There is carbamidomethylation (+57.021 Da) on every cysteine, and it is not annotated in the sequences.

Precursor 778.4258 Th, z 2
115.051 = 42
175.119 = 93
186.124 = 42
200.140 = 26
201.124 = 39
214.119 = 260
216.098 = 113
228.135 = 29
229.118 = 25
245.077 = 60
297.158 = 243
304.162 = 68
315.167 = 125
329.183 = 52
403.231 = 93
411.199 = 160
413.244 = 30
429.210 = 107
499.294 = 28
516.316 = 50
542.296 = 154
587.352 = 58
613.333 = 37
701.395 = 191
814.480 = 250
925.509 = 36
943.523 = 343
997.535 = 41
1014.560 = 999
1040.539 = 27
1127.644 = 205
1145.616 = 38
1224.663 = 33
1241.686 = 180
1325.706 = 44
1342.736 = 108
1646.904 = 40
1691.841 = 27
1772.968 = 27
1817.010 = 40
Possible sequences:
1) (+43.01)-AVTNIAELNALVER	0.90
PTMs: carbamylation on the N-terminus
Formula: C66H114N20O23
Share of listed intensity explained: 95%
Cleavages seen: 13 of 13
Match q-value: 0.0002
Observed mass: 1554.837 Da
Residues the ladder does not order: none
Assignments: b1+ 115.051 | y1+ 175.119 | a2+ 186.124 | int. NI-CO 200.140 | int. VT 201.124 | b2+ 214.119 | int. TN 216.098 | int. NI 228.135 | int. VE 229.118 | b3-H2O+ 297.158 | y2+ 304.162 | b3+ 315.167 | int. TNI 329.183 | y3+ 403.231 | b4-H2O+ 411.199 | int. ALVE 413.244 | b4+ 429.210 | y4-NH3+ 499.294 | y4+ 516.316 | b5+ 542.296 | y5+ 587.352 | b6+ 613.333 | y6+ 701.395 | y7+ 814.480 | y8-H2O+ 925.509 | y8+ 943.523 | y9-NH3+ 997.535 | y9+ 1014.560 | b10+ 1040.539 | y10+ 1127.644 | y11-NH3+ 1224.663 | y11+ 1241.686 | y12-NH3+ 1325.706 | y12+ 1342.736

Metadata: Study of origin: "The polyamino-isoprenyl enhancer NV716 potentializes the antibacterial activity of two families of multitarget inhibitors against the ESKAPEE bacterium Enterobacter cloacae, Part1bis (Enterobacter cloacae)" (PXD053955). The sample is from Enterobacter cloacae. Sample conditions: strain: ATCC 23355; material: cell lysate; extract: streptavidin enrichment of click-labelled proteins. Digestion was done with trypsin. Instrument = Q Exactive Plus. Charge deconvolution was applied to those fragments whose charge was readable.